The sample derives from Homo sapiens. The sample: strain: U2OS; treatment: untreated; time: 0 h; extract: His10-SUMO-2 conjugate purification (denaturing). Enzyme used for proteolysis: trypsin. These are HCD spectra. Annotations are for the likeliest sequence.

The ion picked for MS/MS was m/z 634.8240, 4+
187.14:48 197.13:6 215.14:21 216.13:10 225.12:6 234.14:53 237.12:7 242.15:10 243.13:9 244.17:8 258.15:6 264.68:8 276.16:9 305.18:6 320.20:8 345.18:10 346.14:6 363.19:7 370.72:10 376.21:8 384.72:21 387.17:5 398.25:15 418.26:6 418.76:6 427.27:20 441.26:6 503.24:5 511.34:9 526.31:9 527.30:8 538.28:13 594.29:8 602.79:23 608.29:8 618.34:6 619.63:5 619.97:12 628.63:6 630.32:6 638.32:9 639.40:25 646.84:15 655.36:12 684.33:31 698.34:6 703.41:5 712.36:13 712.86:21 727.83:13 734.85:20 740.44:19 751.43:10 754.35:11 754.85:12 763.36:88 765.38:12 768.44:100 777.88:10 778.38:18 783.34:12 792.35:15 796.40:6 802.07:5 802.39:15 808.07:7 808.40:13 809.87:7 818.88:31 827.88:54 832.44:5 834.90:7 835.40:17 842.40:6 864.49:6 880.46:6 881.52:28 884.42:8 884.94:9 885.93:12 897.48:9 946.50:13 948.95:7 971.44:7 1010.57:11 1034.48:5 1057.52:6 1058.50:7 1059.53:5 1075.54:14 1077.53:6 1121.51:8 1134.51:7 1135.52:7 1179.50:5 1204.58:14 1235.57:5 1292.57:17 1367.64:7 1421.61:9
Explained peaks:
234.14,y_2
363.19,y_3
703.41,y_6
946.50,y_8
1075.54,y_9
538.28,y_9++
1204.58,y_10
602.79,y_10++
1367.64,y_11
684.33,y_11++
734.85,y_12++
763.36,y_13++
827.88,y_14++
884.42,y_15++
948.95,y_16++
765.38,y_19+++
808.07,y_20+++
242.15,b_2
398.25,b_3
511.34,b_4
639.40,b_5
320.20,b_5++
768.44,b_6
384.72,b_6++
881.52,b_7
441.26,b_7++
1010.57,b_8
216.13,y_2-H2O
345.18,y_3-H2O
1057.52,y_9-H2O
594.29,y_10-NH3++
754.35,y_13-H2O++
754.85,y_13-NH3++
818.88,y_14-H2O++
225.12,b_2-NH3
376.21,b_6-NH3++
864.49,b_7-NH3
740.44,a_6
215.14,internal EL-CO
243.13,internal EL
526.31,internal QRLQ
527.30,internal RLQE
808.40,y_20+++ iso1
Likeliest peptide: LQRLQELEGTYEENERALESK selected as M+1
Probability: 90%
Monoisotopic mass: 2534.2613 Da
Matched intensity: 59%
Bonds covered: 16 of 20
Protein match: Laminin subunit beta-2 (LAMB2, P55268)
Position in protein: 1749-1769
Measured neutral mass: 2535.267 Da (M+1 peak)
Residues the ladder does not order: N14-E15, R16-L18, S20-K21